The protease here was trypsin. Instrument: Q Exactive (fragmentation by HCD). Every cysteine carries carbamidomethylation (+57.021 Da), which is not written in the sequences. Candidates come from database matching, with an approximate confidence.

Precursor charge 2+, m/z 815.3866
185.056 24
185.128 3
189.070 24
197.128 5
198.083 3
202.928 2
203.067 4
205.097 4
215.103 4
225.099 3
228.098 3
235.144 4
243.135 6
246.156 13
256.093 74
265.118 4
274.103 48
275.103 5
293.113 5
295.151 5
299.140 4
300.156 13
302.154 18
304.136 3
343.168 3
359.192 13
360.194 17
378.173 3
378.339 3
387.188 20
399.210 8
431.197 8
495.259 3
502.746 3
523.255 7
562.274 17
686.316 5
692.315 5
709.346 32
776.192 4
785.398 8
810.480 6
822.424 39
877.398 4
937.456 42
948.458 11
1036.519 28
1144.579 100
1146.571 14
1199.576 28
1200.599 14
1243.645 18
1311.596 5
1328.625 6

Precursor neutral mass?
From (m/z − 1.00728) × 2 we get 1628.759 Da.

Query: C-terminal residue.
Arginine, written R.

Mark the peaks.
399.210 (y3+); 562.274 (y4+); 709.346 (y5+); 822.424 (y6+); 937.456 (y7+); 1036.519 (y8+); 1199.576 (y9+); 1328.625 (y10+); 189.070 (b2+); 302.154 (b3+); 431.197 (b4+); 295.151 (y2-NH3+); 692.315 (y5-NH3+); 1311.596 (y10-NH3+); 300.156 (int GLE)

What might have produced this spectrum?
MGLEYVDIFYSHR, 90%
Looks chimeric with: DSAIVPVYYYVNAR, 2+, precursor 815.42. Ions: 203.067 (b2+); 246.156 (y2+); 274.103 (b3+); 387.188 (b4+); 785.398 (y6+); 948.458 (y7+); 1144.579 (y9+); 1243.645 (y10+)